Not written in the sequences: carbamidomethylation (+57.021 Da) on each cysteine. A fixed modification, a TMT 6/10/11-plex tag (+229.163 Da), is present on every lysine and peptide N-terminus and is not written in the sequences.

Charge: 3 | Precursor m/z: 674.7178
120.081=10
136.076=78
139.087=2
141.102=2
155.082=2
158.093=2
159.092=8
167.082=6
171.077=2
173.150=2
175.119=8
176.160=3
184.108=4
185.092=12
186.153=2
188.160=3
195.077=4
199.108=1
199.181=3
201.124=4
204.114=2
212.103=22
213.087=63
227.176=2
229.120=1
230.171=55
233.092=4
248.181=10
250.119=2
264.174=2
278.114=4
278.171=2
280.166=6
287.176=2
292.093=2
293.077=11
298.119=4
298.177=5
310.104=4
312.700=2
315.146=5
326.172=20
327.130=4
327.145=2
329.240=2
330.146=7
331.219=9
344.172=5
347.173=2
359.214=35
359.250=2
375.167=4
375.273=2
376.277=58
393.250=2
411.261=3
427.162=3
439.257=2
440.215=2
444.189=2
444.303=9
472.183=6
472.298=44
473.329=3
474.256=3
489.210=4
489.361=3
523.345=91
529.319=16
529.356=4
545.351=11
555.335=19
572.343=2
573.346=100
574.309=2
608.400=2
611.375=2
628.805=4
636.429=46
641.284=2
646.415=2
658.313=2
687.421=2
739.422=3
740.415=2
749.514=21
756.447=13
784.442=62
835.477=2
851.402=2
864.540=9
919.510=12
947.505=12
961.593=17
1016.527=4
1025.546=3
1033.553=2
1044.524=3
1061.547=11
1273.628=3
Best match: ELTPNYNPDIIFK
Probability correct: 0.99
Molecular formula: C89[13C]8H150N18[15N]2O26
Theoretical neutral mass: 2021.1239 Da
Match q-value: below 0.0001
Residues whose order the peaks leave open: P4-N5
Peak assignments: [(120.08, "Imm-F"), (136.08, "Imm-Y"), (184.11, "internal PN-CO"), (185.09, "internal PD-CO"), (199.11, "internal TP"), (199.18, "internal II-CO"), (201.12, "internal DI-CO"), (212.10, "internal PN"), (213.09, "internal PD"), (227.18, "internal II"), (229.12, "internal DI"), (230.17, "intact tag"), (250.12, "internal NY-CO"), (278.11, "internal NY"), (326.17, "internal PDI"), (327.13, "internal NPD"), (331.22, "a1"), (359.21, "b1"), (359.25, "y1-NH3"), (375.17, "internal PNY"), (376.28, "y1"), (439.26, "internal PDII"), (440.22, "internal NPDI"), (444.30, "a2"), (472.30, "b2"), (489.21, "internal PNYN"), (523.35, "y2"), (529.32, "y7-H2O 2+"), (545.35, "a3"), (555.34, "b3-H2O"), (573.35, "b3"), (636.43, "y3"), (749.51, "y4"), (756.45, "a5"), (784.44, "b5"), (864.54, "y5"), (919.51, "a6"), (947.51, "b6"), (961.59, "y6"), (1033.55, "a7"), (1044.52, "b7-NH3"), (1061.55, "b7"), (1273.63, "b9")]

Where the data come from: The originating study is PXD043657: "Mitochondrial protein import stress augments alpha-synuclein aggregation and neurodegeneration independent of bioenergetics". Sample species: Mus musculus. Sample details: material: spinal cord, Triton X-100 insoluble fraction; extract: 0.5% Triton X-100 insoluble fraction. Protein digestion was performed with trypsin. The experiment used Orbitrap Fusion Lumos as its mass spectrometer.